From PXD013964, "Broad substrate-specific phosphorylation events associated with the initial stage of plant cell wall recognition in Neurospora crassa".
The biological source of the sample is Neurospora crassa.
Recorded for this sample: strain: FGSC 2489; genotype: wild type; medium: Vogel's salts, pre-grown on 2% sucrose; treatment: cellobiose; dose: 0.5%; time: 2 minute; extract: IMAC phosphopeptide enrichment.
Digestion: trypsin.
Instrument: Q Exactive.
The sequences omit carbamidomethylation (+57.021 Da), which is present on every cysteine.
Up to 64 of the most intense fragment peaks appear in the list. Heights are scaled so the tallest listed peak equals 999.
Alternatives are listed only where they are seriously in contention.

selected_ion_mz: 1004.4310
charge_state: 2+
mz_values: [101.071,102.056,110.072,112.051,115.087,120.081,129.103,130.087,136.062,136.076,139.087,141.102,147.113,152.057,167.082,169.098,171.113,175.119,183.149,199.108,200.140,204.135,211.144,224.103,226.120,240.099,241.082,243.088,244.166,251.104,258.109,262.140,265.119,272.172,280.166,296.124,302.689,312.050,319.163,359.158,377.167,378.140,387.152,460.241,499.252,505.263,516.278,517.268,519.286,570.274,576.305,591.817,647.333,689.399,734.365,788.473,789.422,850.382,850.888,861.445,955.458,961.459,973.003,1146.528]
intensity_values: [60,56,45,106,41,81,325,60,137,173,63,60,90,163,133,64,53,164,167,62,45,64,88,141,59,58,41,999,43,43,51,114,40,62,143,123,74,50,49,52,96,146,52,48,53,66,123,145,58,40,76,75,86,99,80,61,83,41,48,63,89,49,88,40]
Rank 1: PIS[Phospho]PEGGNTNGDAAAAKDDK
Match confidence: 95%
Competing matches: n/a
Modifications: phosphorylation on S3
Chemical formula: C78H127N24O36P
Calculated monoisotopic mass: 2006.8582 Da
Precursor error: -5.4 ppm
Share of listed intensity explained: 29%
Bond coverage: 9 of 19
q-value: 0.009
Protein: Eukaryotic translation initiation factor 4E (NCU02076, Q7SEY8)
Species: Neurospora crassa
Precursor neutral mass: 2006.847 Da
Interpreted peaks: E immonium (102.056), y1-H2O (129.103), y1-NH3 (130.087), y1 (147.113), a2 (183.149), b2 (211.144), int(DAA) (258.109), y2 (262.140), b3-H3PO4 (280.166), y3-H2O (359.158), y3 (377.167), b3 (378.140), y4 (505.263), y5 (576.305), y6 (647.333), y18-H3PO4^2 (850.382), y18-H3PO4^2 isotope (850.888), p-H3PO4^2 (955.458), y10 (961.459)